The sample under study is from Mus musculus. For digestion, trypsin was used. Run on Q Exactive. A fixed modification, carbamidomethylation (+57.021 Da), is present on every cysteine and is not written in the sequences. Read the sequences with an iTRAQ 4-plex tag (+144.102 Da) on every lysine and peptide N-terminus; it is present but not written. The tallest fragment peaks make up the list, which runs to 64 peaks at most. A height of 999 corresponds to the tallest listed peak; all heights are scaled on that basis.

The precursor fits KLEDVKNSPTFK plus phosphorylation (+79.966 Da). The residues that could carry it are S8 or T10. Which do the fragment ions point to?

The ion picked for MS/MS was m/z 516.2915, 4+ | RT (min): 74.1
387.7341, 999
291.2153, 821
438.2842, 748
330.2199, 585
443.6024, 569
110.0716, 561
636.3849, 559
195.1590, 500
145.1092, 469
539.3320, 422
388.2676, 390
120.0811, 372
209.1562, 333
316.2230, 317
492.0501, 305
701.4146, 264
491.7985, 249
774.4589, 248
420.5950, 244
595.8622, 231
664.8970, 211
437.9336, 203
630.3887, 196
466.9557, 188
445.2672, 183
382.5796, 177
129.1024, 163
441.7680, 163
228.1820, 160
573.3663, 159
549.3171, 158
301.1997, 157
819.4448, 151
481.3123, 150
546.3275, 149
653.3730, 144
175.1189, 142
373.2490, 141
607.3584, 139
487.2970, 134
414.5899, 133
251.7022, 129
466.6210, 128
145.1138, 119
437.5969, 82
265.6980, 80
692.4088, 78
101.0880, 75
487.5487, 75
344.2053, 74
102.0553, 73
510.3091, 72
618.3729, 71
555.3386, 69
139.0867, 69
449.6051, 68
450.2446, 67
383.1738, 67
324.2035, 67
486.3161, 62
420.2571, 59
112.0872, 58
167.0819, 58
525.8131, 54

The site is S8: KLEDVKNS[Phospho]PTFK. S8 fits y3 at 539.3320 and y4 at 636.3849; the alternative, T10, fails to.

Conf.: very high, 99%
What each peak is:
102.0553  imm. E
120.0811  imm. F
145.1092  tag ion
209.1562  b1(2+)
265.6980  b2(2+)
291.2153  y1
330.2199  b3(2+)
382.5796  b6(3+)
387.7341  b4(2+)
420.5950  b7(3+)
438.2842  y2
486.3161  int VKN
487.2970  int DVK
491.7985  p-H3PO4(4+)
492.0501  p-H3PO4(4+) 13C
539.3320  y3
546.3275  y7-H3PO4(2+)
573.3663  b6(2+)
595.8622  y8-H3PO4(2+)
618.3729  y4-H2O
630.3887  b7(2+)
636.3849  y4
653.3730  y9-H3PO4(2+)
664.8970  b8-H3PO4(2+)
774.4589  b4
819.4448  y6-H3PO4